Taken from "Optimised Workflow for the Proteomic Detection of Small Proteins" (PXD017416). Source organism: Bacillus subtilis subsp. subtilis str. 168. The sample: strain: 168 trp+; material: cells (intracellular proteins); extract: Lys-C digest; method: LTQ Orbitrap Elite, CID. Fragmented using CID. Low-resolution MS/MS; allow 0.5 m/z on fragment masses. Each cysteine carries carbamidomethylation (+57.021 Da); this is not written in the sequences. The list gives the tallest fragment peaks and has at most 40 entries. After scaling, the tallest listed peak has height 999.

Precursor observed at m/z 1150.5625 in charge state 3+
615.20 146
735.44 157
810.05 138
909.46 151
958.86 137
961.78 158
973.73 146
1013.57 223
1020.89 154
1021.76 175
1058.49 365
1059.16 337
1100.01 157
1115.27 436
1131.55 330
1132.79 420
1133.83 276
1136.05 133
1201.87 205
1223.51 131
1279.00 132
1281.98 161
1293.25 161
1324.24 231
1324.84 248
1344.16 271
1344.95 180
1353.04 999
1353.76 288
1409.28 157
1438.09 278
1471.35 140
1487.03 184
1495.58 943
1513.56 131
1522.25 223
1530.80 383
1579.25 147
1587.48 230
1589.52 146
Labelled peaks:
- 615.20: b6-18
- 909.46: y15(2+)
- 958.86: y26(3+) or y8
- 973.73: y16(2+)
- 1020.89: y28(3+)
- 1058.49: y18(2+)
- 1115.27: y19(2+)
- 1223.51: y21(2+)
- 1324.24: y23(2+)
- 1353.04: y24(2+)
- 1409.28: y25(2+)
- 1438.09: y26(2+)
- 1495.58: y27(2+)
- 1530.80: y28(2+)
- 1587.48: y29(2+)
Best match: YLLAN[+0.9840]GLGSDTDIAVQDDIEEEESLDIVRQK [35%]; else YLLANGLGSDTDIAVQ[+0.9840]DDIEEEESLDIVRQK [15%]; else YLLANGLGSDTDIAVQDDIEEEESLDIVRQ[+0.9840]K [5%]
Measured neutral mass: 3448.666 Da